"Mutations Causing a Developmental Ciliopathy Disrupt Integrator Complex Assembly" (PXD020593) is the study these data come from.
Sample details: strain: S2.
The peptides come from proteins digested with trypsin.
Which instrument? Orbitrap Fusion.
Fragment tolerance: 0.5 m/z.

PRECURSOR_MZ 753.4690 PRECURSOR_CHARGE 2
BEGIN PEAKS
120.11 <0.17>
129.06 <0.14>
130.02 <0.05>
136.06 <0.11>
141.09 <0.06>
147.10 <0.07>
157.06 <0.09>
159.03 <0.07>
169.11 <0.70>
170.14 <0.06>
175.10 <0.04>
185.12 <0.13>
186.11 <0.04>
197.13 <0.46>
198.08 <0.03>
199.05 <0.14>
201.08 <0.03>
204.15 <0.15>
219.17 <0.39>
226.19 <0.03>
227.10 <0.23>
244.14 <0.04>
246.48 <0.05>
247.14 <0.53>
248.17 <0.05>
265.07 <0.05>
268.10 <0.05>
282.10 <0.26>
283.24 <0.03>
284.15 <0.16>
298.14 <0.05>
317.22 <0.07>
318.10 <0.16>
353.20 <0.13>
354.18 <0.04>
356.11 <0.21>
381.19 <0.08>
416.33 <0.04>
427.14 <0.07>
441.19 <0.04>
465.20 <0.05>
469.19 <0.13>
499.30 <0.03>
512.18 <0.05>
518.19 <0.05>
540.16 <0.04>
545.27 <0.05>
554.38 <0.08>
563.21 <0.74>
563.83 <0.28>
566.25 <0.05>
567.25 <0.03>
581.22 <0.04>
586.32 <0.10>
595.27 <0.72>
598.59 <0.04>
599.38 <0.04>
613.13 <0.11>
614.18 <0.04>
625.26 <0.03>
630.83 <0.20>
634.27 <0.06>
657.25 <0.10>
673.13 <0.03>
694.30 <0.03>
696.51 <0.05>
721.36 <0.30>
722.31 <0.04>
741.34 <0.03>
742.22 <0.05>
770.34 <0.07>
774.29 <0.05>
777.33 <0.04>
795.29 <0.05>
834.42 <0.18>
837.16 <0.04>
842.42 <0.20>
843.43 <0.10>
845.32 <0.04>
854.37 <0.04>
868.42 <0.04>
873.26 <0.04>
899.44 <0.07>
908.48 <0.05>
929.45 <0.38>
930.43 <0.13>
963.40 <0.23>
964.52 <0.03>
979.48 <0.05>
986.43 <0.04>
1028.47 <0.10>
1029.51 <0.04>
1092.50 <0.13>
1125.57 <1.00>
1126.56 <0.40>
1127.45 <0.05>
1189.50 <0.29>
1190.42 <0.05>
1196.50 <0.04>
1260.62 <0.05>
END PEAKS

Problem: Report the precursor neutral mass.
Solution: 1504.923 Da, obtained as 2 × (m/z − 1.00728).

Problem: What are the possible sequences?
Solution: IAPVPVSPTVTLLAK, 99%

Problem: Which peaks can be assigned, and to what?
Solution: y1 = 147.10 | y5 = 545.27 | y8 = 842.42 | y9 = 929.45 | y10 = 1028.47 | y11 = 1125.57 | y11(2+) = 563.21 | y12(2+) = 613.13 | b2 = 185.12 | b3 = 282.10 | b4 = 381.19 | y1-H2O = 129.06 | y2-NH3 = 201.08 | y4-NH3 = 427.14 | y11-H2O(2+) = 554.38 | a2 = 157.06 | a4 = 353.20 | a9 = 834.42 | y8 iso1 = 843.43 | y9 iso1 = 930.43 | y10 iso1 = 1029.51 | y11 iso1 = 1126.56

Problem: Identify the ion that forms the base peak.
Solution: Identity of m/z 1125.57: y11 - the last 11 residues (PVSPTVTLLAK), charge 1+.

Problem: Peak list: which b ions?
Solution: b2, b3 and b4.